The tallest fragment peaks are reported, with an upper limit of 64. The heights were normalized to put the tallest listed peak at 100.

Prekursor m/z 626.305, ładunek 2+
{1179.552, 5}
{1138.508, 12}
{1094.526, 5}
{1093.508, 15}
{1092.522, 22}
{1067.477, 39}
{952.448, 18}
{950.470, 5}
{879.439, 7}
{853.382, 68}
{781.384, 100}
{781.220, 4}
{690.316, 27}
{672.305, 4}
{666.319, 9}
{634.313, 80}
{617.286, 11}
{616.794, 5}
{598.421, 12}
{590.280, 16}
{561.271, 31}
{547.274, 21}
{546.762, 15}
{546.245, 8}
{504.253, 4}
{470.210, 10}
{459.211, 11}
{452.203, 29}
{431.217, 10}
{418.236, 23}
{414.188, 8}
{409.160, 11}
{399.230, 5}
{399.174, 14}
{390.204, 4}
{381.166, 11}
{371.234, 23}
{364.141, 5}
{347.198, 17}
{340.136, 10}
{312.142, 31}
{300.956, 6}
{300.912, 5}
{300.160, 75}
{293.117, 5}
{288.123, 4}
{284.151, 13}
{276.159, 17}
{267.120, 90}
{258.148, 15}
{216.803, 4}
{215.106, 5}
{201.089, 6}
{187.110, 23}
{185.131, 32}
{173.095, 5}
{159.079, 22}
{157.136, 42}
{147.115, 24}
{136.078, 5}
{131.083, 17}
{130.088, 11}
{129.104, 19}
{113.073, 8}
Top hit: LADVYEGNQDK
Confidence: 99%
Mods: none | Share of listed intensity explained: 36% | Source protein: Isochorismatase (CKN69_12035, A0A7Z8G4C0) | Observed mass: 1250.595 Da | Residues whose order the peaks leave open: Q9-D10
What each peak is:
- y1-H2O, 129.10
- y1-NH3, 130.09
- imm. Y, 136.08
- y1, 147.12
- a2, 157.14
- b2, 185.13
- b3, 300.16
- a4, 371.23
- y3, 390.20
- b4, 399.23
- y4, 504.25
- y5, 561.27
- y6-H2O, 672.31
- y6, 690.32
- y7, 853.38
- y8, 952.45
- y9, 1067.48
- y10, 1138.51

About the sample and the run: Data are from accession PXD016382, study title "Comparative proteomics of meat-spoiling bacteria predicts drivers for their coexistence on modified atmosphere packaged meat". Sample conditions: material: bacterial cells; medium: meat simulation medium; time: exponential growth phase. Digestion: trypsin. The instrument was Q Exactive HF-X, and the fragmentation method was HCD.